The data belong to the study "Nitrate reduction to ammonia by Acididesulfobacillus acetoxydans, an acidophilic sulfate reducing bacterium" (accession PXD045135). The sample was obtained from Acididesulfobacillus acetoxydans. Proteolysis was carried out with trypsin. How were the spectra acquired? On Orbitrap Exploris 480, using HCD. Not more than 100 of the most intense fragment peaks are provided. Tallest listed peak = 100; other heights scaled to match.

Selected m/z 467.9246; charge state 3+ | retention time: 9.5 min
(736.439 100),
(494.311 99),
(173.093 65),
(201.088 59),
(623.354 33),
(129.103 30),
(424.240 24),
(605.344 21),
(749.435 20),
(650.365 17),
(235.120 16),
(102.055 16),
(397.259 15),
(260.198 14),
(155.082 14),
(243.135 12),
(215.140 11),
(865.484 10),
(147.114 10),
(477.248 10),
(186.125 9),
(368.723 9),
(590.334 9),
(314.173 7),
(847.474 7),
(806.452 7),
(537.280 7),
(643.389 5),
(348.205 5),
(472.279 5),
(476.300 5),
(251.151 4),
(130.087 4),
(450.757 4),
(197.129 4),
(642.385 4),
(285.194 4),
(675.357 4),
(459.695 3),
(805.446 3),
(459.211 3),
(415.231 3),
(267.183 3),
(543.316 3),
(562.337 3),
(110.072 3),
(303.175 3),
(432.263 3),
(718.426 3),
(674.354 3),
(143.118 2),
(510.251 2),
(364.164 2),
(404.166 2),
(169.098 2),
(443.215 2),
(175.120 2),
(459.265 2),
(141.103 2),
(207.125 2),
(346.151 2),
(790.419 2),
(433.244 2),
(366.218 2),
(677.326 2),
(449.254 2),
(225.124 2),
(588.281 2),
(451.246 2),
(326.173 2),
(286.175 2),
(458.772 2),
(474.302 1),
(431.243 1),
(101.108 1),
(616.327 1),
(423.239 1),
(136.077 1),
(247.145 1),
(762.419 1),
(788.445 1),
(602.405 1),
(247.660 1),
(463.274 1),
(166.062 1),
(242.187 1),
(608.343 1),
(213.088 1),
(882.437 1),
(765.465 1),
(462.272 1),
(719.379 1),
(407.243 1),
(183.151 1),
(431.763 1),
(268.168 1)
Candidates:
  GIIVHSEYAREK [90%]
Mods: none; Elemental formula: C62H100N18O19; Calculated mass: 1400.7412 Da; Precursor error: +7.7 ppm; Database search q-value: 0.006; Precursor neutral mass: 1400.752 Da; Residues whose order the peaks leave open: G1-I2, I3-V4, S6-A9, R10-E11
Interpreted peaks:
- y1-H2O, 129.103
- imm. E, 102.055
- y1, 147.114
- y1-NH3, 130.087
- y3-NH3, 415.231
- imm. H, 110.072
- y3, 432.263
- a2, 143.118
- y8(2+), 510.251
- imm. K, 101.108
- y10(2+), 616.327
- imm. Y, 136.077
- y7, 882.437
Likely also present: AEIEPHLK (2+), giving b2 201.088, y2 260.198, b3 314.173, y3 397.259, b4 443.215, y4 494.311, y5 623.354, b6 677.326, y6 736.439, b7 790.419, y7 865.484